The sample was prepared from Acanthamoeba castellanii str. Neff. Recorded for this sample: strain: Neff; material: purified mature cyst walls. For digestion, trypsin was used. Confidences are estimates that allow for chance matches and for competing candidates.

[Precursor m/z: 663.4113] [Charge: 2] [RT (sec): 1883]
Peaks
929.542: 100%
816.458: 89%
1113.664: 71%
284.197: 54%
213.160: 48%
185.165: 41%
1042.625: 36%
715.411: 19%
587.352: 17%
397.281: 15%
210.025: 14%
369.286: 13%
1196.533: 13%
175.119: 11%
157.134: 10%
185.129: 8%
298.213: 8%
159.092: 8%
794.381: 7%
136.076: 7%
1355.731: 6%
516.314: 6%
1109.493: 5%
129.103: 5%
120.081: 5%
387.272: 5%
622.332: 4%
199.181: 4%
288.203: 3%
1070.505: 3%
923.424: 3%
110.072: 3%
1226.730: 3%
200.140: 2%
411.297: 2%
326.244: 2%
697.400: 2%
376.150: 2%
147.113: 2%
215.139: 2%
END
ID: VLAIITQAEVIR
Reliability: 99%
Modifications: none | Matched intensity: 85% | Protein match: CBS domain containing protein (ACA1_088950, L8GVN6) | Position in protein: 168-179 | Species: Acanthamoeba castellanii | Neutral mass: 1324.808 Da | Order taken from the database: V1-L2
Fragment ions:
* 157.13 = int LA-CO
* 175.12 = y1
* 185.13 = int LA
* 185.17 = a2
* 213.16 = b2
* 215.14 = int IT
* 284.20 = b3
* 288.20 = y2
* 298.21 = int LAI
* 369.29 = a4
* 387.27 = y3
* 397.28 = b4
* 411.30 = int LAII
* 516.31 = y4
* 587.35 = y5
* 697.40 = y6-H2O
* 715.41 = y6
* 816.46 = y7
* 929.54 = y8
* 1042.63 = y9
* 1113.66 = y10
Probable co-eluting peptide: LVETYWSWEGDFGDRK, charge 3, m/z 663.31; its peaks: y1 147.11, y5 622.33, y7 794.38, y8 923.42, y10 1196.53